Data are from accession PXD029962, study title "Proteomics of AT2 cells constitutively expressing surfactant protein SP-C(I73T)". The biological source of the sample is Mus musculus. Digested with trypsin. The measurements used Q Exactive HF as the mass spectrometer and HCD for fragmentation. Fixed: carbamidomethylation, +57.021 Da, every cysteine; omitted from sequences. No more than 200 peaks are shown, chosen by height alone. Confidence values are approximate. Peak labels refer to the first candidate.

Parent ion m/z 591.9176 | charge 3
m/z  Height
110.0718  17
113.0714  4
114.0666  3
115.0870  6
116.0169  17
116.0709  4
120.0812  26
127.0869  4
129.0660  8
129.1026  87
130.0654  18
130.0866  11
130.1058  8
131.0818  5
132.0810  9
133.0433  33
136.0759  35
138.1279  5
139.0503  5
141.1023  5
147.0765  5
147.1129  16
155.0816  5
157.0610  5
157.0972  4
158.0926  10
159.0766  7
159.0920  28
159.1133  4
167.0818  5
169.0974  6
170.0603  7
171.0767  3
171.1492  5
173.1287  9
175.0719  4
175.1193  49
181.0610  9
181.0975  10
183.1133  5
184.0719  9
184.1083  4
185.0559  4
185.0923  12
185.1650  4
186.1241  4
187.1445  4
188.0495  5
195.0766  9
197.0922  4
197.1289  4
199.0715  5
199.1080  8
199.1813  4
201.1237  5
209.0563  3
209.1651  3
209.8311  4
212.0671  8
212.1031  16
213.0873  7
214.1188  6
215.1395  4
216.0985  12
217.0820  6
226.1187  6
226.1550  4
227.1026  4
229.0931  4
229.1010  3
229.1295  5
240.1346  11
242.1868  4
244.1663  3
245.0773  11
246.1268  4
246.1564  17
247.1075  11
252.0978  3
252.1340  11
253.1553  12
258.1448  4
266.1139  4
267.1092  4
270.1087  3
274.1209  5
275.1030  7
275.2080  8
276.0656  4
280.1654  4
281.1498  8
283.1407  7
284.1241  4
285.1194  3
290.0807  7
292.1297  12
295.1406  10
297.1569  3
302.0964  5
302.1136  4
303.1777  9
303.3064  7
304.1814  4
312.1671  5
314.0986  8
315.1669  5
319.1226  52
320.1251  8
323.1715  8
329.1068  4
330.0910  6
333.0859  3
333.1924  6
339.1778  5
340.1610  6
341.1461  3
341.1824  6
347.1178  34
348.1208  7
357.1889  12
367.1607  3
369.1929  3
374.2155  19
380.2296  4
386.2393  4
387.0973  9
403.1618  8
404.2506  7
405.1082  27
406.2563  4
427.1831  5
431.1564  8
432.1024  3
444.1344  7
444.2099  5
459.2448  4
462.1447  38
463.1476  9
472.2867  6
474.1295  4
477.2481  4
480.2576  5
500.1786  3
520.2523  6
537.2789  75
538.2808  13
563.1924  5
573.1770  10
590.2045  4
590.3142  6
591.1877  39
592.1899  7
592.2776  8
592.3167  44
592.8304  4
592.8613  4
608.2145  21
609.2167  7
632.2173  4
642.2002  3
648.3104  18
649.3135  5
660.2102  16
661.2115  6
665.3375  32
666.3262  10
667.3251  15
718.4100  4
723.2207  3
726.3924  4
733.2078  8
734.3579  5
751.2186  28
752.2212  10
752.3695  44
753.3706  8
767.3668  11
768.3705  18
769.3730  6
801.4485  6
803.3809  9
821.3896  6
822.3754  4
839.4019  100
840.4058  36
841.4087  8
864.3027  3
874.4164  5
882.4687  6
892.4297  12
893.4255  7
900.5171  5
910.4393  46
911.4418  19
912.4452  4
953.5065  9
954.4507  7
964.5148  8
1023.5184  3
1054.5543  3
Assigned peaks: 175.1193: y1 | 246.1564: y2 | 374.2155: y3 | 537.2789: y4 | 665.3375: y5 | 752.3695: y6 | 839.4019: y7 | 910.4393: y8 | 1023.5184: y9 | 347.1178: b2 | 462.1447: b3 | 751.2186: b5 | 864.3027: b6 | 158.0926: y1-17 | 229.1295: y2-17 | 357.1889: y3-17 | 520.2523: y4-17 | 648.3104: y5-17 | 734.3579: y6-18 | 821.3896: y7-18 | 822.3754: y7-17 | 892.4297: y8-18 | 329.1068: b2-18 | 444.1344: b3-18 | 573.1770: b4-18 | 733.2078: b5-18 | 133.0433: a1 | 319.1226: a2 | 723.2207: a5 | 131.0818: int(AS-28) | 147.0765: int(SS-28) | 157.0610: int(SS-18) | 159.0766: int(AS) | 175.0719: int(SS) | 216.0985: int(SQ) | 217.0820: int(DE-28) | 245.0773: int(DE) | 246.1268: int(CI-28) | 274.1209: int(CI) | 290.0807: int(EC) | 292.1297: int(QY) | 302.1136: int(WD) | 387.0973: int(DEC-18) | 403.1618: int(ECI) | 405.1082: int(DEC) | 431.1564: int(WDE) | 591.1877: int(WDEC) | 136.0759: Imm-Y | 159.0920: Imm-W | 320.1251: a2 iso1 | 348.1208: b2 iso1 | 463.1476: b3 iso1 | 538.2808: y4 iso1 | 592.1899: int(WDEC) iso1 | 649.3135: y5-17 iso1 | 752.2212: b5 iso1 | 753.3706: y6 iso1 | 840.4058: y7 iso1 | 841.4087: y7 iso2 | 893.4255: y8-18 iso1 | 911.4418: y8 iso1 | 912.4452: y8 iso2
Best hit: CWDECIASSQYQAR (firm)
Modified residues: only the fixed ones | Chemical formula: C73H108N22O26S2 | Calculated mass: 1772.7247 Da | Mass error: +3.6 ppm | Intensity explained: 51% | Bonds covered: 11 of 13 | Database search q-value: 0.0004 | Residues the ladder does not order: C1-W2, E4-C5